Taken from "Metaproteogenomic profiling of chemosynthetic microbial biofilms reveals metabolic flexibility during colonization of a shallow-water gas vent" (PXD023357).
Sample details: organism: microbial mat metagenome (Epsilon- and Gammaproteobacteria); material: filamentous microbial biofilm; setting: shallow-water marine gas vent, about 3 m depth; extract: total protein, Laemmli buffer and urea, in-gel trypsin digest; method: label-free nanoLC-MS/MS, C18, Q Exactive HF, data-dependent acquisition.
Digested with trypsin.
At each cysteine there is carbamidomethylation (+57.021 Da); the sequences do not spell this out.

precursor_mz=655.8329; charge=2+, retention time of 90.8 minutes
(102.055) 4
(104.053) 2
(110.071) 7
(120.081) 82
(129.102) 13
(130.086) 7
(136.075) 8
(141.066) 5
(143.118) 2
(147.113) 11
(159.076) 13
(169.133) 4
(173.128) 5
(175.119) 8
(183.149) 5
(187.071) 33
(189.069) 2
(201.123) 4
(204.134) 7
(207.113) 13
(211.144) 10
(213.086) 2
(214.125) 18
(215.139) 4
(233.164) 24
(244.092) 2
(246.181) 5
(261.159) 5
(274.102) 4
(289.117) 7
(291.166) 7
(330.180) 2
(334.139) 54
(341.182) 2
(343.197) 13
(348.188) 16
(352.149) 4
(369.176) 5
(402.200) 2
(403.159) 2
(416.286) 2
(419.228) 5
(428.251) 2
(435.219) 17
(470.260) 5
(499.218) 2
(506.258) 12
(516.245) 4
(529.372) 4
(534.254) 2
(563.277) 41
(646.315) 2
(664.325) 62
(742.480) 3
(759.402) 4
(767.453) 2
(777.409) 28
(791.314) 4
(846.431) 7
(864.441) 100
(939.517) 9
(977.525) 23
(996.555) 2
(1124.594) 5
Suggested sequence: no peptide assigned